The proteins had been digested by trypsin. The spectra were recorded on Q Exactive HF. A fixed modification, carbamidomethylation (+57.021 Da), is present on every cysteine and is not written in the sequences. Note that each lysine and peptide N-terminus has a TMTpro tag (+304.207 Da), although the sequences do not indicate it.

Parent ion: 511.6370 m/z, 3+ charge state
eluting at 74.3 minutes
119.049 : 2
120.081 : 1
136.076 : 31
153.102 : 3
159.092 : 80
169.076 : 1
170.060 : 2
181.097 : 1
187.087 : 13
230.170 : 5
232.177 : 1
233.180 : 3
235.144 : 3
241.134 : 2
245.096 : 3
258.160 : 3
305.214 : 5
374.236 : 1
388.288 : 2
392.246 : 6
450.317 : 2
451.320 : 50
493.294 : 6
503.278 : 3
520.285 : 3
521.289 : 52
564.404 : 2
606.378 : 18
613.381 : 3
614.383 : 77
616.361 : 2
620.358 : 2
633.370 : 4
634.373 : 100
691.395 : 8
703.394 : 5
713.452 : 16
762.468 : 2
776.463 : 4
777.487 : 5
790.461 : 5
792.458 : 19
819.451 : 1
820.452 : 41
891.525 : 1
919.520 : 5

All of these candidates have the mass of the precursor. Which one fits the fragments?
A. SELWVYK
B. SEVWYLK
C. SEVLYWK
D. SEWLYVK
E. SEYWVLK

SELWVYK (A).

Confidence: confident
Explained peaks: 451.320 = y1, 614.383 = y2, 713.452 = y3, 392.246 = b1, 521.289 = b2, 634.373 = b3, 820.452 = b4, 919.520 = b5, 503.278 = b2-H2O, 616.361 = b3-H2O, 493.294 = a2, 606.378 = a3, 792.458 = a4, 891.525 = a5, 136.076 = immonium Y, 159.092 = immonium W, 305.214 = intact tag